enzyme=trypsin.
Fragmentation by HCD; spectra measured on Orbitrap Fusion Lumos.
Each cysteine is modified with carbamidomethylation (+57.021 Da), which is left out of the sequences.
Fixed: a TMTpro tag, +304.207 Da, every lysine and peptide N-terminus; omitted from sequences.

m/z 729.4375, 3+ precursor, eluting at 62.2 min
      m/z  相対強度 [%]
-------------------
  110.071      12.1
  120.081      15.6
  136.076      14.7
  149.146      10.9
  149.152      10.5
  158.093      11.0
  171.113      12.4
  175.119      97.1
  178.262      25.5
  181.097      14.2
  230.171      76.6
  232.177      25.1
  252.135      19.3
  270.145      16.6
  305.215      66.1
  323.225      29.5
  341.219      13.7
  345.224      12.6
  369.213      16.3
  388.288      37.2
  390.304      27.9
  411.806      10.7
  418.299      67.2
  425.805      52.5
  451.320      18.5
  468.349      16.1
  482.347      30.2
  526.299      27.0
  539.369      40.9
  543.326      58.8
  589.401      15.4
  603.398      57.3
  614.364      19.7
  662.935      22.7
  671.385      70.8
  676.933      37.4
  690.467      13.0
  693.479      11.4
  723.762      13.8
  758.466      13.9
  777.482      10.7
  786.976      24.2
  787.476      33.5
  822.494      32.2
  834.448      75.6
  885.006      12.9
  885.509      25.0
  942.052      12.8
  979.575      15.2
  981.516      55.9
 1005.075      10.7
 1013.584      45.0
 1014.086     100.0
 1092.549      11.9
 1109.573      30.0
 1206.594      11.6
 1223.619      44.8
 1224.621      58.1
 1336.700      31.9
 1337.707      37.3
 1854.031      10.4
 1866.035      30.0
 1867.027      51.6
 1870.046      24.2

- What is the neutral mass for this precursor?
  M = (m/z − 1.00728) × 3 = 2185.291 Da.

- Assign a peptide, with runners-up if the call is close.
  {"LKINQFYGAPTAVR": 0.99}

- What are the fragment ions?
  imm. F 120.081
imm. Y 136.076
y(1)-NH3 158.093
int(AV) 171.113
y(1) 175.119
int(APT-H2O) 252.135
int(APT) 270.145
intact tag 305.215
y(3) 345.224
int(PTAV) 369.213
a(1) 390.304
b(1) 418.299
b(2)^2 425.805
b(3)^2 482.347
y(5)-NH3 526.299
b(4)^2 539.369
y(5) 543.326
b(5)^2 603.398
y(6) 614.364
y(7) 671.385
b(6)^2 676.933
parent-NH3^3 723.762
b(7)^2 758.466
b(8)^2 786.976
b(8)^2+i 787.476
b(9)^2 822.494
y(8) 834.448
y(13)^2 885.006
y(13)^2+i 885.509
y(9) 981.516
y(10)-NH3 1092.549
y(10) 1109.573
y(11)-NH3 1206.594
y(11) 1223.619
y(11)+i 1224.621
y(12) 1336.700
y(12)+i 1337.707

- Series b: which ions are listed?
  b1, b2, b3, b4, b5, b6, b7, b8 and b9.

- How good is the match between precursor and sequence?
  The error is +1.7 ppm, given a calculated m/z of 729.4362.